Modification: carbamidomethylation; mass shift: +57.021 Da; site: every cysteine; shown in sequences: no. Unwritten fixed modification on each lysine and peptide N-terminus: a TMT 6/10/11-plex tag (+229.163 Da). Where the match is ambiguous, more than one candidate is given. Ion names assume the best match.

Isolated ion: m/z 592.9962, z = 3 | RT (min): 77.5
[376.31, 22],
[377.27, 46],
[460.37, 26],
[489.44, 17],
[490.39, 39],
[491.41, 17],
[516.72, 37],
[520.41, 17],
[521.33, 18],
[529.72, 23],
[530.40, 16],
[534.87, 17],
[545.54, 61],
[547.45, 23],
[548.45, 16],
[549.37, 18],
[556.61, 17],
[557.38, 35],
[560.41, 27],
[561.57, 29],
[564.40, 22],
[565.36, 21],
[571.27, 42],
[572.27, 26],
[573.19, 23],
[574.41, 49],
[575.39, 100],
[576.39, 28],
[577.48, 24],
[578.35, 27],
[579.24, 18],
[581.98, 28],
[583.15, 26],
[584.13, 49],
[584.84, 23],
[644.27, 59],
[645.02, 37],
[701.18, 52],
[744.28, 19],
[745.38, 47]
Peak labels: 490.39 y4, 745.38 y7, 549.37 b3, 516.72 b7++, 545.54 b8++, 644.27 b10++, 521.33 a3, 377.27 y3 or b1, 701.18 y13++ or b11++, 491.41 y4 isotope
Call: M[Oxidation]ATELQLGVVLSDR
Confidence: probable
Chemical formula: C73[13C]4H134N19[15N]O25S
Calculated mass: 1775.9654 Da
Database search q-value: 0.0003
Residues whose order the peaks leave open: M1-T3, E4-L7, L11-R14

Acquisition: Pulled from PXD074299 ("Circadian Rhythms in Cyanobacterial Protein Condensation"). The sample material stems from Synechococcus elongatus PCC 7942 = FACHB-805. The sample: strain: PCC 7942; time: dawn; extract: insoluble pellet fraction. The proteins were cleaved with trypsin. Mass spectrometer Orbitrap Fusion Lumos, fragmentation CID. The fragment scans are low resolution (about ±0.5 m/z).